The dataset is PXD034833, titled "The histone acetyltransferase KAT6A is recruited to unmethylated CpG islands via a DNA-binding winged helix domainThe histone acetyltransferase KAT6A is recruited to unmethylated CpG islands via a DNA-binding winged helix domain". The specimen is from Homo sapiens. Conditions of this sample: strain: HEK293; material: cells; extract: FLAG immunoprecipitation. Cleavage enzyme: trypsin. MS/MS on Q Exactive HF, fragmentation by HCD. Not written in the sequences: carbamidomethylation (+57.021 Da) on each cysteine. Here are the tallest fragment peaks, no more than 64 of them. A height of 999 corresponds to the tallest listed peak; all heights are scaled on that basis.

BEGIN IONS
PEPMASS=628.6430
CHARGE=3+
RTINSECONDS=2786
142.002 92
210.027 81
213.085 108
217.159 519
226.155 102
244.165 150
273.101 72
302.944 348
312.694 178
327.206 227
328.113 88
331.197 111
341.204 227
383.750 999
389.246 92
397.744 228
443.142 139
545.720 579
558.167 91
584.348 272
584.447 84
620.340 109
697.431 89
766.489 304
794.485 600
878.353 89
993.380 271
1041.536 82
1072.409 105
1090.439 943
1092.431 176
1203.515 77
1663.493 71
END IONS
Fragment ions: 213.085: internal PD, 226.155: y2-H2O, 244.165: y2, 328.113: internal PDD, 331.197: y3, 341.204: b6²⁺, 397.744: b7²⁺, 443.142: internal PDDD, 545.720: y10²⁺, 558.167: internal PDDDD, 584.348: b5, 766.489: a7, 794.485: b7, 878.353: y8, 993.380: y9, 1090.439: y10, 1203.515: y11
Suggested sequence: RKELGPLPDDDDMASPK
Assignment confidence: 90%
Modified residues: none
Theoretical neutral mass: 1882.9095 Da
Error: -1.2 ppm
Explained intensity: 57%
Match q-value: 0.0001
Source protein: Protein polybromo-1 (PBRM1, Q86U86)
Residues: 622-638
Protein's organism: Homo sapiens
Order not fixed by the main ion series: R1-G5, D10-A14, P16-K17